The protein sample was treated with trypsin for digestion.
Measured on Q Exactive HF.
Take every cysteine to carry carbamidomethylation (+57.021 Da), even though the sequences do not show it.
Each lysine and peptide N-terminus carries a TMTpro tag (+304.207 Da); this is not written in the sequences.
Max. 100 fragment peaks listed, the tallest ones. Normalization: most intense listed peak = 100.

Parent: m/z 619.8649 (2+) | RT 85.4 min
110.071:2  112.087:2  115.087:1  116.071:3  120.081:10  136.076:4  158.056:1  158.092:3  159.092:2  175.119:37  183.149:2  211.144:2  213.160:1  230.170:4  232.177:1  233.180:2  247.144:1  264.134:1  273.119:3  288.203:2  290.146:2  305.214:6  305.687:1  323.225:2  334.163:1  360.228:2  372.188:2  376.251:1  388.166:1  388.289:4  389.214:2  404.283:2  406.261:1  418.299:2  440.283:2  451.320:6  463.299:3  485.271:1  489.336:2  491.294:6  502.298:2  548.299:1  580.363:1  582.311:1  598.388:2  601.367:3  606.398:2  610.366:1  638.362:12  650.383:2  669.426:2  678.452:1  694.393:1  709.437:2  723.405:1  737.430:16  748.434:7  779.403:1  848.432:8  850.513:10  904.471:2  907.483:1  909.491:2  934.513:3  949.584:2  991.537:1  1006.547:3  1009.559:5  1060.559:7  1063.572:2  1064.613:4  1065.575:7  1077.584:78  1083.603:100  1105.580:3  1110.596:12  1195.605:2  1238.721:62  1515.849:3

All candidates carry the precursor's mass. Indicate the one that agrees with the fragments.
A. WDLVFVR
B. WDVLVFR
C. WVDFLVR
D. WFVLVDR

WFVLVDR, option D. Matched b and y ions: 4 for A, 4 for B, 4 for C and 12 for D.

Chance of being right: 0.99
Peak labels: Imm-R-NH3 (112.087); Imm-F (120.081); y1-NH3 (158.092); Imm-W (159.092); y1 (175.119); y2-NH3 (273.119); y2 (290.146); tag ion (305.214); FVL internal (360.228); y3-NH3 (372.188); y3 (389.214); a1 (463.299); y4-NH3 (485.271); b1 (491.294); y4 (502.298); y5 (601.367); a2 (610.366); b2 (638.362); a3 (709.437); b3 (737.430); y6 (748.434); b4 (850.513); b5 (949.584); b6 (1064.613); precursor (1238.721)